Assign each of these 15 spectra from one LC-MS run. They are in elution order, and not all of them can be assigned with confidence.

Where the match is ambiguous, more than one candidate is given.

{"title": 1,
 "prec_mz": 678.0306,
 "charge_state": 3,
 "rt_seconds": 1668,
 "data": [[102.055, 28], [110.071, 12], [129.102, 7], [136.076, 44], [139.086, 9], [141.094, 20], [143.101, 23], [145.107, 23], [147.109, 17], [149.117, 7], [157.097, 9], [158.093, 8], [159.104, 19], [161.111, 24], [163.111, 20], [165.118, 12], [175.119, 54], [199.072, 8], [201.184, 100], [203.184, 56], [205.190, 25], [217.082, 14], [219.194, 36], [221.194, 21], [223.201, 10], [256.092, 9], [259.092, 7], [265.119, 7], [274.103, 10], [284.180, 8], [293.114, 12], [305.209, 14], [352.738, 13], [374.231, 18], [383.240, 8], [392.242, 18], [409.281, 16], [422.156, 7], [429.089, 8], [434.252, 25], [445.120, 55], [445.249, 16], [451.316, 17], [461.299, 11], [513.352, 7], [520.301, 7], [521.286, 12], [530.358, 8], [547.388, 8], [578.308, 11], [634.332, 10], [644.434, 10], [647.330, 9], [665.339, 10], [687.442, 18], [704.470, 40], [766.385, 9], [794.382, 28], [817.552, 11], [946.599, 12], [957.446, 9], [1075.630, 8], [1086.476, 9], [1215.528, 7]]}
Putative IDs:
  [iTRAQ8plex]-SEGSEYEEIPK[iTRAQ8plex]R	65%
  [iTRAQ8plex]-SEGSEYEELPK[iTRAQ8plex]R	30%
Assignments (best match):
- imm E, 102.06
- imm Y, 136.08
- y1-NH3, 158.09
- y1, 175.12
- int(EGS-H2O), 256.09
- int(EGS), 274.10
- whole tag, 305.21
- y3 2+, 352.74
- b1, 392.24
- y4 2+, 409.28
- int(EYE), 422.16
- b2, 521.29
- b3, 578.31
- b4-H2O, 647.33
- b4, 665.34
- y3-NH3, 687.44
- y3, 704.47
- a5, 766.39
- b5, 794.38
- y4, 817.55
- y5, 946.60
- b6, 957.45
- y6, 1075.63
- b7, 1086.48
- b8, 1215.53

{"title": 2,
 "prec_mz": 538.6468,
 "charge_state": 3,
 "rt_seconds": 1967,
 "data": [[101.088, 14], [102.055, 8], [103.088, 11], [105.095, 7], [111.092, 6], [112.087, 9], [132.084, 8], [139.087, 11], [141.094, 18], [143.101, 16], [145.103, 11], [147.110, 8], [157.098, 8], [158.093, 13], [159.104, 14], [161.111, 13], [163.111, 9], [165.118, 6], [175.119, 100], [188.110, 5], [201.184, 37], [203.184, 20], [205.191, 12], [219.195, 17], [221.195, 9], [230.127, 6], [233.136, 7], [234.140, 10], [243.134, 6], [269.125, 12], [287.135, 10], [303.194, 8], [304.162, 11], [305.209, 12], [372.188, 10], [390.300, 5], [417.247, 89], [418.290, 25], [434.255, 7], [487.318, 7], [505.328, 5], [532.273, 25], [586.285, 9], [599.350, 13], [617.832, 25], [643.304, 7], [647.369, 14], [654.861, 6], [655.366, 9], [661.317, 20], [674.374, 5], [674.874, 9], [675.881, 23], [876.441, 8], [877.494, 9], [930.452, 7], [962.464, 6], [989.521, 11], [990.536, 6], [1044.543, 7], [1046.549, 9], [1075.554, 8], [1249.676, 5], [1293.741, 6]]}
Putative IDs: unidentified

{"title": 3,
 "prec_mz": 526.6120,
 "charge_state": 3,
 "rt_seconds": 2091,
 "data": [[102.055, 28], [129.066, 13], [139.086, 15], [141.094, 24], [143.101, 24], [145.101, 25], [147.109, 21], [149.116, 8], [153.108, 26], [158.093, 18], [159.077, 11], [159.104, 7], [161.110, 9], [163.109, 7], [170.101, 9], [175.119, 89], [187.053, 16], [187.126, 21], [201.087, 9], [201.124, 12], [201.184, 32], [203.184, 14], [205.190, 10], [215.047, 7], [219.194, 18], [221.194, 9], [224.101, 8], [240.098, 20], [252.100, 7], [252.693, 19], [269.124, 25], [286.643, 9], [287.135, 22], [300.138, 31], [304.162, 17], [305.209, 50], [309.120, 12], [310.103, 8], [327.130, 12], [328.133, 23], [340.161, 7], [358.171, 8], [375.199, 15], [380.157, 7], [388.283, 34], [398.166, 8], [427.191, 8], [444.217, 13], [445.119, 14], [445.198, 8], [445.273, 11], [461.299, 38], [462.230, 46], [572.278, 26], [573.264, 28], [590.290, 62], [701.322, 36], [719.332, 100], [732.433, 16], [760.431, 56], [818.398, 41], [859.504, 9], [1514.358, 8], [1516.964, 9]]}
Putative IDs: unknown

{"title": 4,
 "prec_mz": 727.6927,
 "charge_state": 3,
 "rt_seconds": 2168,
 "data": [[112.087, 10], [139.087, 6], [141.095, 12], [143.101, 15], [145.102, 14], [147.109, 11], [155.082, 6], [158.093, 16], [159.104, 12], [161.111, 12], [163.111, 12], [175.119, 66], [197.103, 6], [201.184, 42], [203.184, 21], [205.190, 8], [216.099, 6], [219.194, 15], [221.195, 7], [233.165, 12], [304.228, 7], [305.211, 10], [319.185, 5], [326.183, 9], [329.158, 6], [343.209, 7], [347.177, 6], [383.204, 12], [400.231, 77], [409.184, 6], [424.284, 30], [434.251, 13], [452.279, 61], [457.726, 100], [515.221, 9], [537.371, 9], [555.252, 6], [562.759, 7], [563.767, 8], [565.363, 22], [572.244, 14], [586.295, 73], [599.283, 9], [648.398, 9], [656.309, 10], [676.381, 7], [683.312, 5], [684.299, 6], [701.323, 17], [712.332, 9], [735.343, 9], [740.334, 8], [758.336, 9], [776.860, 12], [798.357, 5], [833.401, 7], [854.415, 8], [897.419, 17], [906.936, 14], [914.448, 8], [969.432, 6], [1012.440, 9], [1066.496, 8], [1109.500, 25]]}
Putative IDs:
  [iTRAQ8plex]-FLM[Oxidation]GTNAPDGRDGEGPAR	99%
Assignments:
- imm R-NH3, 112.09
- int(GP), 155.08
- y1-NH3, 158.09
- y1, 175.12
- int(TN), 216.10
- whole tag, 305.21
- y3-NH3, 326.18
- int(DGR), 329.16
- y3, 343.21
- y4-NH3, 383.20
- y4, 400.23
- a1, 424.28
- b1, 452.28
- y9 2+, 457.73
- a2, 537.37
- y11-NH3 2+, 555.25
- y11 2+, 563.77
- b2, 565.36
- y6, 586.30
- y12 2+, 599.28
- b3-CH4SO, 648.40
- y13 2+, 656.31
- y7-H2O, 683.31
- y7-NH3, 684.30
- y7, 701.32
- y15 2+, 735.34
- y9-NH3, 897.42
- y9, 914.45
- y10-NH3, 1012.44
- y11-NH3, 1109.50

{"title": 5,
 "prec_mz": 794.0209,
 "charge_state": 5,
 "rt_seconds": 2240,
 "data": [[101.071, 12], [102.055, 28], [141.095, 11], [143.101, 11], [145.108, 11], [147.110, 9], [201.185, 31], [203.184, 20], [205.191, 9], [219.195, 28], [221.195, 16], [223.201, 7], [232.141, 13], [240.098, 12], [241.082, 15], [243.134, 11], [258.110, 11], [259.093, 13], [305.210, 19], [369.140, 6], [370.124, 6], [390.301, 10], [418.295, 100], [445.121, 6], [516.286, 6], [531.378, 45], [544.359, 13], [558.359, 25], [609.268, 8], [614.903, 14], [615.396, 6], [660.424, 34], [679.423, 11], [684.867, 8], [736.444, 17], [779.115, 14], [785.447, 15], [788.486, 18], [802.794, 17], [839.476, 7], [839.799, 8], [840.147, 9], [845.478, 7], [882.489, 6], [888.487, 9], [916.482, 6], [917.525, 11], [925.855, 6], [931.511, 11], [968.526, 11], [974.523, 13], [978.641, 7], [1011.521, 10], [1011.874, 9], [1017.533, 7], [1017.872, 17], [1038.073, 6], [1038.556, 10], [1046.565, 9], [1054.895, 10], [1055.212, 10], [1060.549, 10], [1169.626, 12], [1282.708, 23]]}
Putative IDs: none found

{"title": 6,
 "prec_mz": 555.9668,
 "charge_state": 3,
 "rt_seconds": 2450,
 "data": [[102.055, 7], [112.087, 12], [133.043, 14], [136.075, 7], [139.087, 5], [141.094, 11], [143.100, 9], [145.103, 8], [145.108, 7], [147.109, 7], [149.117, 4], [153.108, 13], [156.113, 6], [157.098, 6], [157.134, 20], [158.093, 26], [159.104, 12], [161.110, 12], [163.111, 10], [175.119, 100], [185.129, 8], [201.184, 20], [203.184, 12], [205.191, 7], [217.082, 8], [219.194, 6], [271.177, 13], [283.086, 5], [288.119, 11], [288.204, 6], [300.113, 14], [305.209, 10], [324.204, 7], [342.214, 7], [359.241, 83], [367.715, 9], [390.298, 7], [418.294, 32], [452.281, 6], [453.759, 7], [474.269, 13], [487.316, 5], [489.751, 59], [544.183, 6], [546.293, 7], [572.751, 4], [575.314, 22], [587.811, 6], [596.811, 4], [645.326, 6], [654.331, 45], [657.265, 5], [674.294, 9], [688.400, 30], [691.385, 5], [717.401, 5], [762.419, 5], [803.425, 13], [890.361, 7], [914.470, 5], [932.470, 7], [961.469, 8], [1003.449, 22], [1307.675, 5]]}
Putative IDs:
  [iTRAQ8plex]-IC[Carbamidomethyl]REDLTDAIR	99%
Assignments:
- imm E, 102.06
- imm R-NH3, 112.09
- imm C(cam), 133.04
- int(AI-CO), 157.13
- y1-NH3, 158.09
- y1, 175.12
- int(AI), 185.13
- int(TD), 217.08
- y2-NH3, 271.18
- int(TDA), 288.12
- y2, 288.20
- whole tag, 305.21
- y3-NH3, 342.21
- y3, 359.24
- b3 2+, 367.72
- a1, 390.30
- b1, 418.29
- y4, 474.27
- b5 2+, 489.75
- b6 2+, 546.29
- y5, 575.31
- b7-H2O 2+, 587.81
- b7 2+, 596.81
- b8-H2O 2+, 645.33
- b8 2+, 654.33
- y6, 688.40
- b3-NH3, 717.40
- y7, 803.43
- y8-H2O, 914.47
- y8, 932.47
- b5-NH3, 961.47
- b8, 1307.68

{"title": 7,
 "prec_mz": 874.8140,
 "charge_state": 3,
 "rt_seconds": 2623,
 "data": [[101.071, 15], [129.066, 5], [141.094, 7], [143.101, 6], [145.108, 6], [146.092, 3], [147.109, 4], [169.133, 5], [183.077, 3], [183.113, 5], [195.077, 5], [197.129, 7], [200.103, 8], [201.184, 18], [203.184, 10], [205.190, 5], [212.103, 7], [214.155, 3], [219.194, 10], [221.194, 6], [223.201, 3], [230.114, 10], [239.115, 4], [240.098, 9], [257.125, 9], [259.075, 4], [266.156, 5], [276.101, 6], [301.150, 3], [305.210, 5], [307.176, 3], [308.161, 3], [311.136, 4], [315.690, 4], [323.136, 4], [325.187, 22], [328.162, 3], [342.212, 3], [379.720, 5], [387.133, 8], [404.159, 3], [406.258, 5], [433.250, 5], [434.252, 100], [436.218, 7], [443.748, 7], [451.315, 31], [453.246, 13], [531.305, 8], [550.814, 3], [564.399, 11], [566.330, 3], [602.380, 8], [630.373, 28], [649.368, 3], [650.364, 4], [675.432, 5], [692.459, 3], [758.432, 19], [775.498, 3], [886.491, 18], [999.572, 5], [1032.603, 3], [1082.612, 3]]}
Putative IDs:
  [iTRAQ8plex]-EPVQQLTQAQVEQM[Oxidation]QLK[iTRAQ8plex]	99%
Assignments:
- imm Q, 101.07
- int(PV-CO), 169.13
- int(PV), 197.13
- int(QA), 200.10
- int(TQ-H2O), 212.10
- int(TQ), 230.11
- int(QQ), 257.13
- int(QM[Oxidation]), 276.10
- int(TQA), 301.15
- whole tag, 305.21
- int(PVQ), 325.19
- int(QAQ), 328.16
- int(QM[Oxidation]Q), 404.16
- a1, 406.26
- b1, 434.25
- y1, 451.32
- int(PVQQ), 453.25
- b2, 531.31
- y2, 564.40
- int(PVQQL), 566.33
- a3, 602.38
- b3, 630.37
- y3-NH3, 675.43
- y3, 692.46
- b4, 758.43
- y4-CH4SO, 775.50
- b5, 886.49
- b6, 999.57
- y6-CH4SO, 1032.60
- b7-H2O, 1082.61

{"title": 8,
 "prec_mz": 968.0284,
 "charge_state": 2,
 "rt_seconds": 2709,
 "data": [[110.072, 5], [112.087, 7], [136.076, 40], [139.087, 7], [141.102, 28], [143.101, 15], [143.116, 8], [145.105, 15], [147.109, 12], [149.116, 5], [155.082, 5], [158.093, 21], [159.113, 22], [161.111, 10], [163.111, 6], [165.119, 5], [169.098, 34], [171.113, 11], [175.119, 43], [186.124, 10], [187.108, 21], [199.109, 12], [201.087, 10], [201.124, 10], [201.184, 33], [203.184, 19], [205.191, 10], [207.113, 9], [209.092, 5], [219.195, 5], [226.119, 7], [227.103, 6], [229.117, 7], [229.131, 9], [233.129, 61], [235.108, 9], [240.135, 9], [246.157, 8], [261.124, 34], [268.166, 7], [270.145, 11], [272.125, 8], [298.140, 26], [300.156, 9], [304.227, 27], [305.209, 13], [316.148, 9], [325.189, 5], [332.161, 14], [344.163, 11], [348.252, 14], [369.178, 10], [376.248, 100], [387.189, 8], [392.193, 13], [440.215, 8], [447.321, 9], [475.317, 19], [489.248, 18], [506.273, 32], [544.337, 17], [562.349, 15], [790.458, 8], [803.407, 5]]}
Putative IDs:
  [iTRAQ8plex]-AVSVEAAVTPAEPYAR	99%
Assignments:
- imm R-NH3, 112.09
- imm Y, 136.08
- y1-NH3, 158.09
- y1, 175.12
- y2-NH3, 229.13
- y2, 246.16
- int(TPA), 270.15
- int(EAA), 272.13
- int(PAE), 298.14
- int(VEA), 300.16
- whole tag, 305.21
- int(SVE), 316.15
- int(PYA), 332.16
- a1, 348.25
- b1, 376.25
- int(SVEA), 387.19
- y3-NH3, 392.19
- a2, 447.32
- b2, 475.32
- y4-NH3, 489.25
- y4, 506.27
- b3-H2O, 544.34
- b3, 562.35
- b5, 790.46
- y7, 803.41

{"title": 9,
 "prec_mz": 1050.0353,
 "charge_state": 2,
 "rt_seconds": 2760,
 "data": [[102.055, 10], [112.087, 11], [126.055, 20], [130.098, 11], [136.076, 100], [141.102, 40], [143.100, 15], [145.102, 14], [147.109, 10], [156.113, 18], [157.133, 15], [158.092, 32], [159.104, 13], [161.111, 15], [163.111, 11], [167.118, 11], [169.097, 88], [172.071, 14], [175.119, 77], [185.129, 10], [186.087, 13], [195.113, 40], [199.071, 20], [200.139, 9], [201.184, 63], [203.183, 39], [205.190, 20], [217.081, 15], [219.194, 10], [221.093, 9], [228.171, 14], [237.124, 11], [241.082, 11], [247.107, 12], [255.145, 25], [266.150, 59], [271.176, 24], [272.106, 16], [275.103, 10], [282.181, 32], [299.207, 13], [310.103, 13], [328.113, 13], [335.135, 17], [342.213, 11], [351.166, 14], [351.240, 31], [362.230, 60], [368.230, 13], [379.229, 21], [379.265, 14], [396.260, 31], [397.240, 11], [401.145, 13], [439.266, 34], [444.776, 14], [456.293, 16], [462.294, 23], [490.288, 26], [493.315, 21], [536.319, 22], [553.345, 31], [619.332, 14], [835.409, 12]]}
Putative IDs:
  [iTRAQ8plex]-GQESEYGNITYPPALR	90%
Assignments:
- imm E, 102.06
- imm R-NH3, 112.09
- imm Y, 136.08
- y1-NH3, 158.09
- y1, 175.12
- int(PPA), 266.15
- y2-NH3, 271.18
- int(PAL), 282.18
- int(YGN), 335.14
- y3-NH3, 342.21
- b1, 362.23
- int(PPAL), 379.23
- y4-NH3, 439.27
- y4, 456.29
- a2, 462.29
- b2, 490.29
- y5-NH3, 536.32
- y5, 553.35
- b3, 619.33
- b5, 835.41

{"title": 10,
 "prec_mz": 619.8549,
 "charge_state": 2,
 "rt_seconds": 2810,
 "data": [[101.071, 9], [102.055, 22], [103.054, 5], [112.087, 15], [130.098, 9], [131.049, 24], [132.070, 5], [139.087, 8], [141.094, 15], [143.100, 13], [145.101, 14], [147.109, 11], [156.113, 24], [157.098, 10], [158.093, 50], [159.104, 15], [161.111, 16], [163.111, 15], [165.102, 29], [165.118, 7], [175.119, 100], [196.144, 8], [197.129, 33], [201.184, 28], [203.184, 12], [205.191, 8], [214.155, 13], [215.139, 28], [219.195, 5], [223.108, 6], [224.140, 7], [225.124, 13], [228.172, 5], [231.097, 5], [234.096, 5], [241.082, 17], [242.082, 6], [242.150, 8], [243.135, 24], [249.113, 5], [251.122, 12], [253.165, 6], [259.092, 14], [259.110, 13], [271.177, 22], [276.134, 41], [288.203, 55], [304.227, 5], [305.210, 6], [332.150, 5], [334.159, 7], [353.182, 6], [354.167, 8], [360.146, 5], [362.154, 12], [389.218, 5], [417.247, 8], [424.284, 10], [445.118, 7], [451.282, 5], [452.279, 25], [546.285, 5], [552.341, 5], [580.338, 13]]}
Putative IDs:
  [iTRAQ8plex]-FQLEELR	95%
Assignments:
- imm Q, 101.07
- imm E, 102.06
- imm R-NH3, 112.09
- y1-NH3, 158.09
- y1, 175.12
- y2-NH3, 271.18
- y2, 288.20
- whole tag, 305.21
- y3, 417.25
- a1, 424.28
- b1, 452.28
- y4, 546.29
- a2, 552.34
- b2, 580.34

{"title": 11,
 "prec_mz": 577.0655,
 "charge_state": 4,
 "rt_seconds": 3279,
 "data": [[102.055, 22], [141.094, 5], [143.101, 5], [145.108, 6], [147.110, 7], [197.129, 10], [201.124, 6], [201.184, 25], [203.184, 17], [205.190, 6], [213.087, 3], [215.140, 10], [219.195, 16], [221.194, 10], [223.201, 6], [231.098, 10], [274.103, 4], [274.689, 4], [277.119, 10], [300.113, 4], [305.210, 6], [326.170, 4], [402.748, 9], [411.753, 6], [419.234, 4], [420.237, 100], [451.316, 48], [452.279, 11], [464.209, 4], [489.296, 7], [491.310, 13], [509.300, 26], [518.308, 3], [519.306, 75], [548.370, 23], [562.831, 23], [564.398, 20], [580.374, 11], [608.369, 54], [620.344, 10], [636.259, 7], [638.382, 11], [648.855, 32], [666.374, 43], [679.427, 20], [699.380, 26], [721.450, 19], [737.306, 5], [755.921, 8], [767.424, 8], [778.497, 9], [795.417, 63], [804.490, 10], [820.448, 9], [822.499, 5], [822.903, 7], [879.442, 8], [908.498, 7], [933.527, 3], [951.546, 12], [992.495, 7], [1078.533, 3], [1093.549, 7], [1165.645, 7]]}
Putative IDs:
  [iTRAQ8plex]-DVFELTGDFC[Carbamidomethyl]RLPK[iTRAQ8plex]	99%
Assignments:
- imm E, 102.06
- int(LT-H2O), 197.13
- int(LT), 215.14
- int(TGD), 274.10
- y2 2+, 274.69
- int(FE), 277.12
- whole tag, 305.21
- b1, 420.24
- y1, 451.32
- int(FC[Carbamidomethyl]R), 464.21
- y5 2+, 489.30
- a2, 491.31
- b2, 519.31
- y2, 548.37
- y6 2+, 562.83
- y7 2+, 620.34
- a3, 638.38
- y8 2+, 648.86
- b3, 666.37
- y9 2+, 699.38
- y10 2+, 755.92
- a4, 767.42
- b4, 795.42
- y11 2+, 820.45
- b11 2+, 822.90
- b12 2+, 879.44
- b5, 908.50

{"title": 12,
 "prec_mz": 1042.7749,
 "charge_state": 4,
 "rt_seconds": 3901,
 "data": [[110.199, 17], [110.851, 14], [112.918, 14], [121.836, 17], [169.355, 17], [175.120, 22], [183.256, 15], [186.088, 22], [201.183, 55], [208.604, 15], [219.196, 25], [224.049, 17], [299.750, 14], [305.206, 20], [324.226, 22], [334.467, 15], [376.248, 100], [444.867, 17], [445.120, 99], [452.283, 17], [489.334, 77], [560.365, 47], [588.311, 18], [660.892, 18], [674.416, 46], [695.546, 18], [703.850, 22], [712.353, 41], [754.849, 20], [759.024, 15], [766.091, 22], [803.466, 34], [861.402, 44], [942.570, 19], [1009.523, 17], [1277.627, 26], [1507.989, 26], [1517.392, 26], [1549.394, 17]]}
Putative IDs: no peptide assigned

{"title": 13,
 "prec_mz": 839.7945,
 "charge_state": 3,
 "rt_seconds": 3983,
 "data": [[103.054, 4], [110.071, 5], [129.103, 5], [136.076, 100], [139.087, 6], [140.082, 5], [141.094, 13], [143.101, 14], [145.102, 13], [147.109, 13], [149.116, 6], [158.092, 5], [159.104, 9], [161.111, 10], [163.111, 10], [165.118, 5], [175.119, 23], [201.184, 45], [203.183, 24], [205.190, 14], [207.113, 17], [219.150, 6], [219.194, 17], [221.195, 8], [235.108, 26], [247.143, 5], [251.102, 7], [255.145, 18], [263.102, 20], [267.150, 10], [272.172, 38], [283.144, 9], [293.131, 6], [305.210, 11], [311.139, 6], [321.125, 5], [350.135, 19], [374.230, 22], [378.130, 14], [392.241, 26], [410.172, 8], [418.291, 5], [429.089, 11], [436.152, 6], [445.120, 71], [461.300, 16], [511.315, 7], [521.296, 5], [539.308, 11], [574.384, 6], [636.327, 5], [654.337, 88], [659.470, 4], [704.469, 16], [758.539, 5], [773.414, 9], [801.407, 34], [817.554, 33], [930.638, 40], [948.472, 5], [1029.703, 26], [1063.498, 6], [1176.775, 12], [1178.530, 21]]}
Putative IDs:
  [iTRAQ8plex]-SFDFFDDYFVLLK[iTRAQ8plex]PR	99%
Assignments:
- imm Y, 136.08
- y1-NH3, 158.09
- y1, 175.12
- int(FV-CO), 219.15
- int(FD-CO), 235.11
- int(FV), 247.14
- y2-NH3, 255.15
- int(FD), 263.10
- y2, 272.17
- int(YF-CO), 283.14
- whole tag, 305.21
- int(YF), 311.14
- int(FDD), 378.13
- b1, 392.24
- int(FDF), 410.17
- a2, 511.32
- b2-H2O, 521.30
- b2, 539.31
- b3-H2O, 636.33
- b3, 654.34
- int(LLK[iTRAQ8plex]), 659.47
- y3, 704.47
- int(VLLK[iTRAQ8plex]), 758.54
- a4, 773.41
- b4, 801.41
- y4, 817.55
- y5, 930.64
- b5, 948.47
- y6, 1029.70
- b6, 1063.50
- y7, 1176.78
- b7, 1178.53

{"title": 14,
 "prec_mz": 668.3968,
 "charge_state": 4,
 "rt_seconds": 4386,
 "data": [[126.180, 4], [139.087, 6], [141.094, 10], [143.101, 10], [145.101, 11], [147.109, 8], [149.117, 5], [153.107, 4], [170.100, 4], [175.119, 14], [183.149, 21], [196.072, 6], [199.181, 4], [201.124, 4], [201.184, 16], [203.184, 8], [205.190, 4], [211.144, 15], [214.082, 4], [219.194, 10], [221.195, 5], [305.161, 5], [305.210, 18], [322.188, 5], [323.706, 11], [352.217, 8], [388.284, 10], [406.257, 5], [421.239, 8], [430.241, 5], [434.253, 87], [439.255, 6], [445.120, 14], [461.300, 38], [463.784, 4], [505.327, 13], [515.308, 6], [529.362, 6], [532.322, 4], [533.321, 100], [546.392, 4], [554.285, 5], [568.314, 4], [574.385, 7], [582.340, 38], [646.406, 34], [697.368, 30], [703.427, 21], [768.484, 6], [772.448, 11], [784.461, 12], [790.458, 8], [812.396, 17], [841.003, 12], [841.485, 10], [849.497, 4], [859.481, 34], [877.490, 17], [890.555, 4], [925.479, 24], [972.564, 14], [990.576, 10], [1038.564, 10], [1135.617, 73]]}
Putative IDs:
  [iTRAQ8plex]-EVLGSSLIK[iTRAQ8plex]PLLDDFLFR	99%
Assignments:
- y1, 175.12
- int(PL-CO), 183.15
- int(SL), 201.12
- int(PL), 211.14
- y2-NH3, 305.16
- whole tag, 305.21
- y2, 322.19
- a1, 406.26
- b1, 434.25
- int(PLLD), 439.26
- a2, 505.33
- b2-H2O, 515.31
- b2, 533.32
- int(IK[iTRAQ8plex]), 546.39
- int(PLLDD), 554.29
- y9 2+, 568.31
- y4, 582.34
- b3, 646.41
- y5, 697.37
- b4, 703.43
- b9 2+, 768.48
- b5-H2O, 772.45
- y10 2+, 784.46
- b5, 790.46
- y6, 812.40
- y11 2+, 841.00
- a6, 849.50
- b6-H2O, 859.48
- b6, 877.49
- y7, 925.48
- b7-H2O, 972.56
- b7, 990.58
- y8, 1038.56
- y9, 1135.62

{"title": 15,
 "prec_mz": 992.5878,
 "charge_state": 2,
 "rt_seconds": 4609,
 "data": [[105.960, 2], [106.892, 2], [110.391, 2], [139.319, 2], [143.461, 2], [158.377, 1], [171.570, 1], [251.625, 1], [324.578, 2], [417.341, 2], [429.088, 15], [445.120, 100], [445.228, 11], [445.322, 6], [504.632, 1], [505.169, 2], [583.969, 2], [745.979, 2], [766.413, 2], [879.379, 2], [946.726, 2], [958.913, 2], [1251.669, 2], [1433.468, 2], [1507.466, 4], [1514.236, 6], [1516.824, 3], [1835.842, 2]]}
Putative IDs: no reliable match

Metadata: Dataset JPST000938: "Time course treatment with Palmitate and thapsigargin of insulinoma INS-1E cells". The sample derives from Rattus rattus. Conditions of this sample: material: INS-1E insulinoma cells; strain: INS-1E. The sample was digested using trypsin. The fragmentation method was HCD, and the measurements were made on LTQ Orbitrap Velos.